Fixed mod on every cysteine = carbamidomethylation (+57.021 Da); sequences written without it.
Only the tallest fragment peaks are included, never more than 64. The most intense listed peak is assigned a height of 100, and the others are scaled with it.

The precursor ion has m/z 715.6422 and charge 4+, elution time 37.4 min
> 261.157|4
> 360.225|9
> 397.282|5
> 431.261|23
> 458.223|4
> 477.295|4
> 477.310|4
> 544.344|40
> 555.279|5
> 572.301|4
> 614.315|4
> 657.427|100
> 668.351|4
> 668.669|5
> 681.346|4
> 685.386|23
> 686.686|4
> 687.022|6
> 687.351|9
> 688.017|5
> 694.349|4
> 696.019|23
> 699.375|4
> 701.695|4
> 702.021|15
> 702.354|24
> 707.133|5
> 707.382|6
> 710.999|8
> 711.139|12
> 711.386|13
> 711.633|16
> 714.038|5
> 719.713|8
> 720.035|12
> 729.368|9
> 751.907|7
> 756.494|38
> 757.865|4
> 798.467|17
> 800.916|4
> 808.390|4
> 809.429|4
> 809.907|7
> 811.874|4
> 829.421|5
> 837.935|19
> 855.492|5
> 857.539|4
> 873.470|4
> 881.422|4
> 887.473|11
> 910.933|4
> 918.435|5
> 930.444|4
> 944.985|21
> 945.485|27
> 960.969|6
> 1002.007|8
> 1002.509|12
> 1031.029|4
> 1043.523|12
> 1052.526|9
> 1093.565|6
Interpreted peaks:
261.157,y2
360.225,y3
431.261,y4
544.344,y5
657.427,y6
756.494,y7
857.539,y8
572.301,b5
685.386,b6
798.467,b7
855.492,b8
751.907,b14++
809.429,b15++
837.935,b16++
887.473,b17++
944.985,b18++
1002.007,b19++
1052.526,b20++
702.021,b20+++
477.295,y9-H2O++
555.279,b5-NH3
800.916,b15-NH3++
829.421,b16-NH3++
1043.523,b20-H2O++
1093.565,b21-NH3++
711.139,parent-H2O++++
711.386,parent-NH3++++
397.282,internal-VLIA
458.223,internal-ETNI
702.354,b20+++ isotope
711.633,parent-NH3++++ isotope
945.485,b18++ isotope
1002.509,b19++ isotope
Best hit: KVETNIIGKPFSTSN[Deamidated]GVDNTVLIAVNK
Estimated probability: 95%
Theoretical neutral mass: 2858.5389 Da | Matched intensity: 74% | Backbone bonds with an ion: 16 of 26 | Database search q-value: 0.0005 | Protein match: Ketol-acid reductoisomerase (NADP(+)) (ilvC, A0AAC9D509) | Neutral mass: 2858.540 Da | Stretches of unproven order: K1-N5, K9-S14, N26-K27

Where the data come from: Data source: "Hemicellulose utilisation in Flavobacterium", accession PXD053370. The sample material stems from Flavobacterium sp. F52. The sample: strain: DSM2064 (UW101); material: whole cells; medium: minimal A medium with glucose. Enzyme used for proteolysis: trypsin. MS used: Orbitrap Fusion.